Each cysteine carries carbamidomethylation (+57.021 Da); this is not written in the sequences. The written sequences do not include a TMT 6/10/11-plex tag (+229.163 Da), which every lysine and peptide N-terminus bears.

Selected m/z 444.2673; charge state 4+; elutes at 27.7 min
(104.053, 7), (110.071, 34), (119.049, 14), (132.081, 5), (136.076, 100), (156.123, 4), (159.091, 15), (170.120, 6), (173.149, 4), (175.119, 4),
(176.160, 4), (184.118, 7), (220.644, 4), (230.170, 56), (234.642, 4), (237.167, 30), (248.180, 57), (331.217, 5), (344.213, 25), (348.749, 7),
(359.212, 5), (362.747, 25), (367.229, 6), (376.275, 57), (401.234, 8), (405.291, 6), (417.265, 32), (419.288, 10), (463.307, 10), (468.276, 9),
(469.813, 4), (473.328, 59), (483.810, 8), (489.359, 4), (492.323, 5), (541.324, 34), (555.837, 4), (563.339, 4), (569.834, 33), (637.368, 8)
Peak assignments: 376.275 -> y1; 473.328 -> y2; 237.167 -> y2(2+); 367.229 -> b1; 184.118 -> b1(2+); 362.747 -> b2(2+); 419.288 -> b3(2+); 483.810 -> b4(2+); 541.324 -> b5(2+); 569.834 -> b6(2+); 110.071 -> imm. H; 136.076 -> imm. Y; 230.170 -> cleaved tag
Sequence: HKLEDGYPK - 99%
PTMs: only the fixed ones
Elemental formula: C73[13C]12H135N16[15N]3O21
Error: +0.4 ppm
Protein's organism: Oreochromis niloticus

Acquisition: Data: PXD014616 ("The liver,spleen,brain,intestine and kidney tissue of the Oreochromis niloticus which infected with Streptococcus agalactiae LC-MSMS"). Derived from Oreochromis niloticus niloticus. Tissue lysis in urea/SDS, reduction, alkylation, trypsin digestion, TMT labelling, pooling, high-pH reversed-phase fractionation, then nanoLC C18 with Q Exactive MS/MS (m/z 350-1300). Conditions of this sample: fraction: 10. The digesting enzyme was trypsin. The mass spectrometer used was Q Exactive, with HCD as the fragmentation method.